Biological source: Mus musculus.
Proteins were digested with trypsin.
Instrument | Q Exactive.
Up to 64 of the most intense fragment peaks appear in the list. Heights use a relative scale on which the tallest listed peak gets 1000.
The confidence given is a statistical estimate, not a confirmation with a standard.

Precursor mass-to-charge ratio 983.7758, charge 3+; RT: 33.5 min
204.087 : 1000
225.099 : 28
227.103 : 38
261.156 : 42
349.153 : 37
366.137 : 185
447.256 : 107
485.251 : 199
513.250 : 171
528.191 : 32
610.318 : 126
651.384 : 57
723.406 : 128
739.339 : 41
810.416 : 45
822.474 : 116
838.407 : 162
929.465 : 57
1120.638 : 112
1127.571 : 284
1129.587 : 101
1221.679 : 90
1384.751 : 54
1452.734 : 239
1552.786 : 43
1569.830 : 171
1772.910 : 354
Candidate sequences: {"AN(HexNAc2Hex6)YTGQIVLYSVNK with an M+1 precursor": 0.90}
Calculated monoisotopic mass: 2947.2955 Da; Bonds covered: 8 of 13; From protein: Integrin alpha-2 (Itga2, Q62469); Location: 456-469; Neutral mass: 2948.306 Da (M+1 peak)
Ions assigned:
- 204.087: oxonium HexNAc
- 261.156: y2
- 349.153: b3
- 366.137: oxonium HexHexNAc
- 447.256: y4
- 528.191: oxonium Hex2HexNAc
- 610.318: y5
- 723.406: y6
- 822.474: y7
- 1120.638: y10
- 1221.679: y11
- 1384.751: y12
- 1569.830: Y0
- 1772.910: Y1